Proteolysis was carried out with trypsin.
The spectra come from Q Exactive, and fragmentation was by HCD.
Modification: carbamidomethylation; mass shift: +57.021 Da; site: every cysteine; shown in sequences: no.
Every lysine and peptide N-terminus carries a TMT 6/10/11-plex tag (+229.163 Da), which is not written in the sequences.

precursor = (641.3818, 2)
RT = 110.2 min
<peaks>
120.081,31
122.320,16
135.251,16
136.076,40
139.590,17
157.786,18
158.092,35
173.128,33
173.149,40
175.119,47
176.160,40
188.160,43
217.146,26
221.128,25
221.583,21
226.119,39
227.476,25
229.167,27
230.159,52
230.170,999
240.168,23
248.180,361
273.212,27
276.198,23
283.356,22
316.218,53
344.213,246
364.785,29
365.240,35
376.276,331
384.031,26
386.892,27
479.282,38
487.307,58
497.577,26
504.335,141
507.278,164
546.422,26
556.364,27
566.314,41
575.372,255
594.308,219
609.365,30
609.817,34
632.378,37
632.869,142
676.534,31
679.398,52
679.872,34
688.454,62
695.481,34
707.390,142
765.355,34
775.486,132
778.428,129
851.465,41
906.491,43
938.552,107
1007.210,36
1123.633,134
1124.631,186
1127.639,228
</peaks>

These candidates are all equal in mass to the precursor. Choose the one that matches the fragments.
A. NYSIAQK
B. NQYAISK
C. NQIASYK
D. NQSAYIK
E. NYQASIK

A, peptide NYSIAQK.

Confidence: 0.99
Identified fragments: {"intact tag": 230.17, "y(1)+": 376.28, "y(3)+": 575.37, "b(1)+": 344.21, "b(3)+": 594.31, "b(2)+": 507.28, "b(4)+": 707.39, "precursor-NH3++": 632.87, "y(2)+": 504.34, "y(5)+": 775.49, "b(5)+": 778.43, "y(6)+": 938.55, "y(4)+": 688.45, "y(2)-NH3+": 487.31, "a(1)+": 316.22, "a(4)+": 679.40, "b(6)+": 906.49, "a(3)+": 566.31, "imm(Y)": 136.08, "a(2)+": 479.28, "precursor-H2O++": 632.38}